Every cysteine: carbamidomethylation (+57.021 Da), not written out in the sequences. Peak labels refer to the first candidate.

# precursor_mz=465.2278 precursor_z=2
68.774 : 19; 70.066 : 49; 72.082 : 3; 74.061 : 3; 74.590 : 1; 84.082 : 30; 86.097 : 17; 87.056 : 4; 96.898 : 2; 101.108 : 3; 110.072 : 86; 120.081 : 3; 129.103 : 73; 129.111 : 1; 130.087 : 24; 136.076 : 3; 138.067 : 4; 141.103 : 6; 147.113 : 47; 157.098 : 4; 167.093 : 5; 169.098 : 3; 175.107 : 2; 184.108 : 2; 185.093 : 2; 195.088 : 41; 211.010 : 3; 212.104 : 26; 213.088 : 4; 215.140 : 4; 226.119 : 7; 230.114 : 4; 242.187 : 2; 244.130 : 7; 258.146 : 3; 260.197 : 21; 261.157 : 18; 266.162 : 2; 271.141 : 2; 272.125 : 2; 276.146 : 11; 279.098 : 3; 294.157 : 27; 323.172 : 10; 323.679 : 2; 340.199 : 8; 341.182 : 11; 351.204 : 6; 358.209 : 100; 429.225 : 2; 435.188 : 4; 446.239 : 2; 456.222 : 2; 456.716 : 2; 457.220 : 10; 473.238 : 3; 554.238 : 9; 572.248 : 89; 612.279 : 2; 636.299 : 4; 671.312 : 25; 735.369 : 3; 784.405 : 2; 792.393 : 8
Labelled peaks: 147.113 y1 +K | 261.157 y2 +N | 358.209 y3 +P | 473.238 y4 +N[+0.9840] | 636.299 y5 +Y | 735.369 y6 +V | 792.393 y7 +G | 195.088 b2 +HG | 294.157 b3 +V | 457.220 b4 +Y | 572.248 b5 +N[+0.9840] | 129.103 y1-H2O | 130.087 y1-NH3 | 244.130 y2-NH3 | 340.199 y3-H2O | 341.182 y3-NH3 | 276.146 b3-H2O | 554.238 b5-H2O | 167.093 a2 | 266.162 a3 | 429.225 a4 | 456.222 precursor-H2O^2 | 456.716 precursor-NH3^2 | 157.098 int GV | 184.108 int PN-CO | 185.093 int N[+0.9840]P-CO | 212.104 int PN | 213.088 int N[+0.9840]P | 279.098 int YN[+0.9840] | 435.188 int GVYN[+0.9840] | 70.066 immonium P | 72.082 immonium V | 84.082 immonium K-NH3 | 87.056 immonium N | 101.108 immonium K | 110.072 immonium H | 136.076 immonium Y
First choice: HGVYN[+0.9840]PNK
Assignment confidence: very high, 99%
Modifications: deamidation on N5; Precursor error: +0.8 ppm; Share of listed intensity explained: 82%; Cleavages seen: 7 of 7; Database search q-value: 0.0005; Source protein: Malate dehydrogenase, mitochondrial (Mdh2, P08249); Position in protein: 158-165; Species: Mus musculus; Stretches of unproven order: none

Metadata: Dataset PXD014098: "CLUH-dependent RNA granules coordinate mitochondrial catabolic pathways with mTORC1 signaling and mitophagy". Source species: Mus musculus. Recorded for this sample: material: primary hepatocytes; genotype: liver-specific Cluh knockout. For digestion, trypsin was used. The fragmentation method was HCD, and the measurements were made on Q Exactive.